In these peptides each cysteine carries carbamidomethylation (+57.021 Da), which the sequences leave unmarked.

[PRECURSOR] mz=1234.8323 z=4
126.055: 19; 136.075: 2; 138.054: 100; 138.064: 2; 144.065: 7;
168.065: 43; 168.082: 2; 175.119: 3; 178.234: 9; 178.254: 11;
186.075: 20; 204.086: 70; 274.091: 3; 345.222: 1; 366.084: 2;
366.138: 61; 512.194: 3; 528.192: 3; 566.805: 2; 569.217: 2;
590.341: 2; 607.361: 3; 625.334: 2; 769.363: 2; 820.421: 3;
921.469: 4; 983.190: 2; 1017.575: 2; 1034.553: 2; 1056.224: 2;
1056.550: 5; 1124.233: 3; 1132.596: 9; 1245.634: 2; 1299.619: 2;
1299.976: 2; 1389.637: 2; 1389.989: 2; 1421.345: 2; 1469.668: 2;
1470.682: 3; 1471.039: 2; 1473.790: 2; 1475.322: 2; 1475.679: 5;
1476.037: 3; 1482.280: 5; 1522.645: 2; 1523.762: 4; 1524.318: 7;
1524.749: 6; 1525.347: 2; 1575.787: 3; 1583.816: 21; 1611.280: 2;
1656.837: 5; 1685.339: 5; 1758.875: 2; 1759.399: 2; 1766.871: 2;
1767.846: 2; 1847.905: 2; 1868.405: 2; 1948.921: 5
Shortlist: {"LSLHRPALEDLLLGSEANLTCTLTGLR plus an N-glycan near 1972 Da; its composition is open, taking the precursor as the M+1 isotope peak": "90%"}
Precursor neutral mass: 4935.300 Da
Peaks accounted for:
| m/z | ion |
|---|---|
| 175.12 | y1 +R |
| 345.22 | y3 +GL |
| 820.42 | y7 |
| 921.47 | y8 +T |
| 1034.55 | y9 +L |
| 607.36 | b5 |
| 1017.58 | b9 |
| 1132.60 | b10 +D |
| 566.81 | b10++ |
| 590.34 | b5-NH3 |
| 138.05 | HexNAc fragment oxonium |
| 144.07 | HexNAc fragment oxonium |
| 168.07 | HexNAc-2H2O oxonium |
| 186.08 | HexNAc-H2O oxonium |
| 204.09 | HexNAc oxonium |
| 366.14 | HexHexNAc oxonium |
| 512.19 | HexHexNAcFuc oxonium |
| 528.19 | Hex2HexNAc oxonium |
| 1056.22 | Y1+++ |
| 1482.28 | Y0++ |
| 1583.82 | Y1++ |
| 1056.55 | Y1+++ M+1 |

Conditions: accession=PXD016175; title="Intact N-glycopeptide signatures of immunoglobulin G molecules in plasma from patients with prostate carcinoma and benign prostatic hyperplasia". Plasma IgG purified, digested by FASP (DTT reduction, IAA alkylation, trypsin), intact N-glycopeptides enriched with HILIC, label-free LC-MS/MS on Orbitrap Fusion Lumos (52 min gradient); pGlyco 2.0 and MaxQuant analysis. Sample conditions: organism: Homo sapiens; material: blood plasma, purified IgG; clinical group: benign prostatic hyperplasia; extract: HILIC N-glycopeptide enrichment. Protein digestion was performed with trypsin. Run on Orbitrap Fusion Lumos, fragmented with HCD.